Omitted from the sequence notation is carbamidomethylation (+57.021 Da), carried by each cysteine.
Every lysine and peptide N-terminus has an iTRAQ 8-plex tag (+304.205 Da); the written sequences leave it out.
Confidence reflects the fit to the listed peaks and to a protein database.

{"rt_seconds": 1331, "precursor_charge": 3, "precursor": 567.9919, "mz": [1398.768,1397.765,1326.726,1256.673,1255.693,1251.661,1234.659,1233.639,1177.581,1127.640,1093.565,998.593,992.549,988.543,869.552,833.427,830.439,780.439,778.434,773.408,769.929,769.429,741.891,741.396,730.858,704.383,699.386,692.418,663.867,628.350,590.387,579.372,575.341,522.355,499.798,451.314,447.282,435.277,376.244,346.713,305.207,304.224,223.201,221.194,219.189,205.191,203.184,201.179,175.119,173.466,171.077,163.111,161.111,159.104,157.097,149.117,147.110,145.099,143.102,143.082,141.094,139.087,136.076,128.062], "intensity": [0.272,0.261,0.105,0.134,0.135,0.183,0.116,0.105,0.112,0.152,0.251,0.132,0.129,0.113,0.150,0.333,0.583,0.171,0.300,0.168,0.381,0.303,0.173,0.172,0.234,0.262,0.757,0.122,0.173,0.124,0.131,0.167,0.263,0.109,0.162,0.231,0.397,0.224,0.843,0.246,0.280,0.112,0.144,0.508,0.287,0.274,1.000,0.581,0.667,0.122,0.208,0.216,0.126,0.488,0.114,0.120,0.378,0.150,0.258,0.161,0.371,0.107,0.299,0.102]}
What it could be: {"AAQEEYVKR": "99%"}
Modified residues: only the fixed ones; Precursor mass error: -7.8 ppm; Matched intensity: 28%; Backbone bonds with an ion: 6 of 8; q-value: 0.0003; Neutral mass: 1700.954 Da; Stretches of unproven order: Y6-K8
Labelled peaks: 136.076 imm Y | 175.119 y(1) | 376.244 b(1) | 435.277 y(4) 2+ | 447.282 b(2) | 499.798 y(5) 2+ | 575.341 b(3) | 590.387 y(2)-NH3 | 628.350 y(7) 2+ | 663.867 y(8) 2+ | 704.383 b(4) | 833.427 b(5) | 869.552 y(4) | 998.593 y(5) | 1127.640 y(6) | 1255.693 y(7) | 1326.726 y(8)

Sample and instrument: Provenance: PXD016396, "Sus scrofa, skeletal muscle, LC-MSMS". Sample species: Sus scrofa domesticus. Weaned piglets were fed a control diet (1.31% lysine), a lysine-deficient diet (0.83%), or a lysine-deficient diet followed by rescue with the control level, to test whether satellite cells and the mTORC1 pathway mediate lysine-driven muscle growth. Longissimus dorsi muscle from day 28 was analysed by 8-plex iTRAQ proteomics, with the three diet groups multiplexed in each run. The enzyme used for digestion was trypsin. Instrument: Orbitrap Fusion; fragmentation: HCD.